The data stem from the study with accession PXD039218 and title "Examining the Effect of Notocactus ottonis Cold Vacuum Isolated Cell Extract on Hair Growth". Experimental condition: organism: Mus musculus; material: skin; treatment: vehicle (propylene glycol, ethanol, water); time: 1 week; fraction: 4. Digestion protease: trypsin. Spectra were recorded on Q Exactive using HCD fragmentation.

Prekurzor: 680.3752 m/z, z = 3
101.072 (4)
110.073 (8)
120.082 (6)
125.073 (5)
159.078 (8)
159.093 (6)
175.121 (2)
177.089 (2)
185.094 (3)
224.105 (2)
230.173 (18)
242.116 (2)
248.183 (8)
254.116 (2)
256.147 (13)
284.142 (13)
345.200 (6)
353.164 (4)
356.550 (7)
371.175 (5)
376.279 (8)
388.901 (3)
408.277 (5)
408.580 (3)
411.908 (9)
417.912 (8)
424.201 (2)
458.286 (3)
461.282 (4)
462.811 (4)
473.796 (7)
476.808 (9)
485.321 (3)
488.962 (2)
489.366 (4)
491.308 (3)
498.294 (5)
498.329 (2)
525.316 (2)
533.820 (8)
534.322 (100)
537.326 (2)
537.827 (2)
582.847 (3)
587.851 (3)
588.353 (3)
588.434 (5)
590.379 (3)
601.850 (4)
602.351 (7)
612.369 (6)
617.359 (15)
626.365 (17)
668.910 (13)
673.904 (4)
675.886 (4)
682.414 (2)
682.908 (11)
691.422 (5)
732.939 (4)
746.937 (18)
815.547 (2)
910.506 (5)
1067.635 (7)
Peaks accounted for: 534.322 b5++, 230.173 whole tag, 746.937 b9++, 626.365 b7++, 617.359 b7-H2O++, 256.147 PW-CO internal, 284.142 PW internal, 682.908 b8++, 476.808 b4++, 110.073 imm(H), 159.078 y2-H2O, 1067.635 b5, 345.200 b1, 159.093 imm(W), 371.175 PWS internal, 408.277 b3++, 101.072 imm(Q), 673.904 b8-H2O++, 353.164 PWS-H2O internal, 582.847 b6++, 185.094 PS internal, 458.286 b2, 525.316 b5-H2O++, 815.547 b3, 177.089 y2
Match: (+229.16)-DIK(+229.16)HDPSLQPWSAS
Match confidence: very strong, 99%
Not ruled out: -
Elemental formula: C86[13C]8H145N21[15N]2O27
Calculated mass: 2038.0889 Da
Intensity explained: 61%
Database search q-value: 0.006
Source protein: Carbonic anhydrase 3 (Ca3, P16015)
Neutral mass: 2038.104 Da
Specificity: one end was not made by the enzyme
Stretches of unproven order: P10-S12, A13-S14